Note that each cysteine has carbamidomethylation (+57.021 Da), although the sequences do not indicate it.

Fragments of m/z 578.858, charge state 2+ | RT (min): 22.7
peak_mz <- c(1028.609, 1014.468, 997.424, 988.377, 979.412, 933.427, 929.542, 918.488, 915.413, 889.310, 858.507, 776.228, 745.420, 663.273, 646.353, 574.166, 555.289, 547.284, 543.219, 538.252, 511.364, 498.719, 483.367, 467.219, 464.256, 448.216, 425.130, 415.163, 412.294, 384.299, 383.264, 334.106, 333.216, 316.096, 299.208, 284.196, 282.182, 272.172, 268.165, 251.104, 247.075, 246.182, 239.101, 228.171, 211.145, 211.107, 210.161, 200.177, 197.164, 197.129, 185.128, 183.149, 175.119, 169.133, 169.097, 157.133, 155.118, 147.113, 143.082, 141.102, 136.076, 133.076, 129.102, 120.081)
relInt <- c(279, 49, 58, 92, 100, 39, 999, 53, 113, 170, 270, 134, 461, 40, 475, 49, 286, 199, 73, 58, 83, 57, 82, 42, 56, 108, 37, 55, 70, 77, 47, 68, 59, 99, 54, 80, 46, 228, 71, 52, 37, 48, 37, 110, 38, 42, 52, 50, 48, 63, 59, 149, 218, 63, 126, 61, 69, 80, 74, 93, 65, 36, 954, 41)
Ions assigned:
175.119 → y1
448.216 → y4
547.284 → y5
646.353 → y6
745.420 → y7
858.507 → y8
929.542 → y9
1028.609 → y10
228.171 → b2
299.208 → b3
412.294 → b4
511.364 → b5
210.161 → b2-H2O
211.145 → b2-NH3
282.182 → b3-NH3
200.177 → a2
384.299 → a4
483.367 → a5
157.133 → internal AL-CO
185.128 → internal AL
284.196 → internal VAL
383.264 → internal VALV
Best match: KVALVVVTGDR
ID confidence: secure
Alternatives: -
Mods: none
Chemical formula: C51H93N15O15
Calculated mass: 1155.6976 Da
Intensity explained: 48%
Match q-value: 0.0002
Observed mass: 1155.701 Da

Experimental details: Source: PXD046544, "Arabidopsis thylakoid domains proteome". Organism of origin: Arabidopsis thaliana. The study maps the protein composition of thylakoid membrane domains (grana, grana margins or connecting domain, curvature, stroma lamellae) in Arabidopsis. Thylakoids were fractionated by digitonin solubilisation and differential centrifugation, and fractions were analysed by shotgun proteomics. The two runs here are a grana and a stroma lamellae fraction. The sample: strain: Col-0; genotype: wild type; material: thylakoid stroma lamellae fraction. Peptides were generated by digestion with trypsin. Instrument: Q Exactive, HCD.